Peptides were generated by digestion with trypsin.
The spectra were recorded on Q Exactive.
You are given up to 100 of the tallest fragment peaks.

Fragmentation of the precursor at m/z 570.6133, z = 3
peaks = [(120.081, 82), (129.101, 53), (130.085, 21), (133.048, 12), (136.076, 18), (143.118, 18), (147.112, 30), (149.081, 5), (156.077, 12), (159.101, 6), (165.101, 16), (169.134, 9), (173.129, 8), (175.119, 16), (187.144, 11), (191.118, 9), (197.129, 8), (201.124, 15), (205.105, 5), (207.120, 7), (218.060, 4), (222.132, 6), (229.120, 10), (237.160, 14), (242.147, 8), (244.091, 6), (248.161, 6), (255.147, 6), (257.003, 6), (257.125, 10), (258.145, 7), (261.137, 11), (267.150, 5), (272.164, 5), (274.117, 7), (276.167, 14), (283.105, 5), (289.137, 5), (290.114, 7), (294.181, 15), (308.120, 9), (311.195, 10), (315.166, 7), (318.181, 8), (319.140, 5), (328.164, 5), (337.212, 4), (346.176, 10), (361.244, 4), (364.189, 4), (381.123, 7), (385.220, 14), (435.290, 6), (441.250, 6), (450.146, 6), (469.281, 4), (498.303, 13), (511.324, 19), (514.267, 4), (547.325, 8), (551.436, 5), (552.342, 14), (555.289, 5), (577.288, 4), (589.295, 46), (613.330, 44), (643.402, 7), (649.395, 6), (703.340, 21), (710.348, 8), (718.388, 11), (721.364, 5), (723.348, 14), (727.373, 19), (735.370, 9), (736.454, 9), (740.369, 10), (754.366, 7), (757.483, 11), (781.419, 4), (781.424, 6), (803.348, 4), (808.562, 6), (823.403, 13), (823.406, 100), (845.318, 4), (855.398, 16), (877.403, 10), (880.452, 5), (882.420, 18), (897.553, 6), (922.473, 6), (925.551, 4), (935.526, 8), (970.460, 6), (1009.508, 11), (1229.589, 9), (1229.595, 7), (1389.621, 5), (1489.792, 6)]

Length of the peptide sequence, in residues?
It contains 14 residues.

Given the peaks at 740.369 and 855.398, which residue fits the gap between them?
Observed 115.029, residue mass 115.027, matched to aspartate (D).

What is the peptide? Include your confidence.
LRDLDNQDQGNFFK
Estimated confidence: very high

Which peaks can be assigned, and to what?
120.08 immonium F | 129.10 y1-H2O | 130.09 y1-NH3 | 147.11 y1 | 294.18 y2 | 319.14 int(GNF) | 364.19 b6(2+) | 385.22 b3 | 441.25 y3 | 498.30 b4 | 555.29 y4 | 613.33 b5 | 710.35 b6-NH3 | 723.35 y6-NH3 | 727.37 b6 | 740.37 y6 | 855.40 y7 | 970.46 b8

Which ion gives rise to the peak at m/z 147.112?
m/z 147.112 corresponds to y1, i.e. the last residue (K), charge 1+.

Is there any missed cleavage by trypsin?
1 altogether: after R2.